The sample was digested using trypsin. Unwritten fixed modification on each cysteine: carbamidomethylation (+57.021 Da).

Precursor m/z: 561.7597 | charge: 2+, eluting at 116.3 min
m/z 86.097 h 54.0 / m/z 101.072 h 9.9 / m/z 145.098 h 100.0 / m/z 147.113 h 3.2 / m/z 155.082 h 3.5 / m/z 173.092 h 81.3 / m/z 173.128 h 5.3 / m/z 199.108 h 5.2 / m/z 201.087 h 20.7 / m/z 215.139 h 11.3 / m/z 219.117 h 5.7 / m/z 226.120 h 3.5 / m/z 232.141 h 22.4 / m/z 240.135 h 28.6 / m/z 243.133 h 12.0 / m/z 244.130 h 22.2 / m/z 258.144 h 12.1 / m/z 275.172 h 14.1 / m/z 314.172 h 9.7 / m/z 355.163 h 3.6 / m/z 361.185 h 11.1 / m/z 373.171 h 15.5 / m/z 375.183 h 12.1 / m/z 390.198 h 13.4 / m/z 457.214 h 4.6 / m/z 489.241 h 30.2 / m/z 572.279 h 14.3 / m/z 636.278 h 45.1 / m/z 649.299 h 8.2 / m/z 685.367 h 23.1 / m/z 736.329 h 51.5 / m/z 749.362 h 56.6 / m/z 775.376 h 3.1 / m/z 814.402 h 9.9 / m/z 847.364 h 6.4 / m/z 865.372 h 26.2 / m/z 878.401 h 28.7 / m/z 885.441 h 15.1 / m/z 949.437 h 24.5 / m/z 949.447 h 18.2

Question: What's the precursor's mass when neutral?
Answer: Result 1121.505 Da; calc: (m/z − 1.00728) × 2.

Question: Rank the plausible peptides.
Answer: GSLESCVDQK
Reliability: very strong
Other possibilities: nothing close

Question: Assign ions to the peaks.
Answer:
Imm-L/I	86.10
y6	736.33
b3-H2O	240.14
y7	865.37
y3-NH3	373.17
y2	275.17
y3	390.20
b3	258.14
Imm-Q	101.07
y5	649.30
y7-H2O	847.36
y1	147.11
Probable co-eluting peptide: TAAELM[Oxidation]QEGR, 2+, precursor 561.27. Ions: b2 173.09, y2 232.14, b3 244.13, y3 361.19, y4 489.24, y5 636.28, y6 749.36, y7 878.40, y8 949.44